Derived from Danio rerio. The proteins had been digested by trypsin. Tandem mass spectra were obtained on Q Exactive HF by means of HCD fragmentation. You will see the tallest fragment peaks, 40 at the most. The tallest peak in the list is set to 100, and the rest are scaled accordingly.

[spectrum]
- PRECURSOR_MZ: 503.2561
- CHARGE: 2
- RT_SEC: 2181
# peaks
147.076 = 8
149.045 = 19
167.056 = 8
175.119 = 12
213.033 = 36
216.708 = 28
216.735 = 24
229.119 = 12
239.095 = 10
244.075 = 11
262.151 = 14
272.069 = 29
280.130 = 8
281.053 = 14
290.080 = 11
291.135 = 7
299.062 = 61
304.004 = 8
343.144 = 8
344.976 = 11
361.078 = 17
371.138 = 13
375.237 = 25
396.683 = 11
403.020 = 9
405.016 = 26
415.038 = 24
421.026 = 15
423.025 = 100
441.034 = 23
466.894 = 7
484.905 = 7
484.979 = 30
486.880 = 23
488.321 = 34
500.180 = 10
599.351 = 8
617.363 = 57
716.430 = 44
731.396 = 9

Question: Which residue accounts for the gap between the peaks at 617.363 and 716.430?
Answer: The step is 99.067; valine (V) has residue mass 99.068 and matches it.

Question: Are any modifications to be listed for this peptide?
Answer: Yes. To report: carbamidomethylation on C2.

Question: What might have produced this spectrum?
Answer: EC(+57.02)VEIISR 0.99

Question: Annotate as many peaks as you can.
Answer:
  617.363 y5
  716.430 y6
  488.321 y4
  272.069 b2-18
  375.237 y3
  262.151 y2
  371.138 b3-18
  175.119 y1
  290.080 b2
  500.180 b4-18
  599.351 y5-18

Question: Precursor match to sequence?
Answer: Compared with the calculated m/z (503.2553), the error amounts to +1.6 ppm.

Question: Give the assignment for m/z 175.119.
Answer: The peak at m/z 175.119 is assigned to y1, which represents the last residue (R), charge 1+.

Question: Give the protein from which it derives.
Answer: Ornithine aminotransferase, mitochondrial isoform X1 (oat, A0AC58GW67), residues 432 to 439.

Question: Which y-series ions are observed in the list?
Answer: y1, y2, y3, y4, y5 and y6.